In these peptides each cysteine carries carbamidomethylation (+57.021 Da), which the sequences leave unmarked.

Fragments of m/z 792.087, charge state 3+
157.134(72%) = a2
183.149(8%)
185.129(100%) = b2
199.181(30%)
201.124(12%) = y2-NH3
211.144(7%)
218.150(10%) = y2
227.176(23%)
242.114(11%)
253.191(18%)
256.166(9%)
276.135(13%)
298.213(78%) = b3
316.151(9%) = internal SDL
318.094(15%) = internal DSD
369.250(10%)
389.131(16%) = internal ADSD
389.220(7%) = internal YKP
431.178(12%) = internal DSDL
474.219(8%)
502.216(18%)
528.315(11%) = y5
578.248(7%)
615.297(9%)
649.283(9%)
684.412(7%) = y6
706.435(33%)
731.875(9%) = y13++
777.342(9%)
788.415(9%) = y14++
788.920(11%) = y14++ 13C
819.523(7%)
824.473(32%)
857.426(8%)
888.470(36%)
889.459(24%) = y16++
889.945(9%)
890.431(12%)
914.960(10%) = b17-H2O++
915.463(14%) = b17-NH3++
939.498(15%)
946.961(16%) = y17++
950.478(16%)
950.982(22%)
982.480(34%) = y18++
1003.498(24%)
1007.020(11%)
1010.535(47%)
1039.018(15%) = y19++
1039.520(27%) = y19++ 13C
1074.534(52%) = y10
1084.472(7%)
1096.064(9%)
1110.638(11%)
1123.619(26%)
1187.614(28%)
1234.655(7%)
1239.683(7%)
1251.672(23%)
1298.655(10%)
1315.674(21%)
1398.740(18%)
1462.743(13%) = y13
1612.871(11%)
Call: ALLLADSDLYKPSN(+0.98)GMRPNVAK, 0.80; another sequence or form, 0.20
Measured neutral mass: 2373.239 Da

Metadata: Proteins were proteolysed with trypsin. Measured on Orbitrap Fusion Lumos.